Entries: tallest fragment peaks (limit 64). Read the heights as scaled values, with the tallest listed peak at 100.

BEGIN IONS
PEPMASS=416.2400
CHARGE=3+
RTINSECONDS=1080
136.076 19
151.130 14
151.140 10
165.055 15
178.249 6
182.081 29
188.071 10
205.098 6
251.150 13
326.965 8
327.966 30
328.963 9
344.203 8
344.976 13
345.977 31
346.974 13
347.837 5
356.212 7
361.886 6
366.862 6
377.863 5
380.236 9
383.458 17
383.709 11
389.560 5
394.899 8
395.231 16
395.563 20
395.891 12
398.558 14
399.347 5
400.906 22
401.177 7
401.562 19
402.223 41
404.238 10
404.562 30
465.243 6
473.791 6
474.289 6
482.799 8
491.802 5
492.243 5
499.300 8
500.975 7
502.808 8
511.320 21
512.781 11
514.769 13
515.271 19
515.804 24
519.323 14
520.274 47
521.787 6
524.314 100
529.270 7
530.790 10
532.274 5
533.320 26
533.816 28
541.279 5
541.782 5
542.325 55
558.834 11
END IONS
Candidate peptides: {"KRTFRKFTY": 0.90}
PTMs: none | Molecular formula: C59H91N17O13 | Precursor mass error: -0.0 ppm | Share of listed intensity explained: 20% | Cleavages seen: 3 of 8 | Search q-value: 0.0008 | Source protein: Small ribosomal subunit protein uS19 (RPS15, P62841) | Position in protein: 9-17 | Stretches of unproven order: K1-F4, R5-F7
Ions assigned: 524.314 b8-H2O^2, 182.081 y1, 533.320 b4, 136.076 Y immonium, 482.799 b7^2, 474.289 b7-NH3^2, 473.791 b7-H2O^2

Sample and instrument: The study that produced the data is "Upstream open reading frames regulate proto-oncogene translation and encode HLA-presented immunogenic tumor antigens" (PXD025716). Derived from Homo sapiens. The samples were not digested with a protease. Ion dissociation was performed by CID.